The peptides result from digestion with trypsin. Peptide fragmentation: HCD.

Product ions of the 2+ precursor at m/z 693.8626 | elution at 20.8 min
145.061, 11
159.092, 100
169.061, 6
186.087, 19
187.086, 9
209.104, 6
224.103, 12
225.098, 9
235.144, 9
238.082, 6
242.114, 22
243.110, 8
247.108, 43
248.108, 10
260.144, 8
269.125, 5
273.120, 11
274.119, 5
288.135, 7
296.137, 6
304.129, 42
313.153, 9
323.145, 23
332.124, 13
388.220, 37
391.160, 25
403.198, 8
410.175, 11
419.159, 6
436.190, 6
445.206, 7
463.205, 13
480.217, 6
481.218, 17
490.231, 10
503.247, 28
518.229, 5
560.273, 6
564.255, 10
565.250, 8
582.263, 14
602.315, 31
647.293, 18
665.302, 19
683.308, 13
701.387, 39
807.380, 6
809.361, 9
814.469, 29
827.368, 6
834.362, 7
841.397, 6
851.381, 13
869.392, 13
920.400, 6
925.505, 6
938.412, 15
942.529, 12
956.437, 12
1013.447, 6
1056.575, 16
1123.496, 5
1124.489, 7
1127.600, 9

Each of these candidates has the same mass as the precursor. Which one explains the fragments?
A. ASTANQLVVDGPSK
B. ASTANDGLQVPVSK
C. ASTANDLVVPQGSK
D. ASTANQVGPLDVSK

It is A, ASTANQLVVDGPSK.

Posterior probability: 0.90
What each peak is: 701.387 -> y7, 388.220 -> y4, 602.315 -> y6, 814.469 -> y8, 503.247 -> y5, 242.114 -> b3-H2O, 1056.575 -> y10, 942.529 -> y9, 1127.600 -> y11, 313.153 -> b4-H2O, 445.206 -> b5, 925.505 -> y9-NH3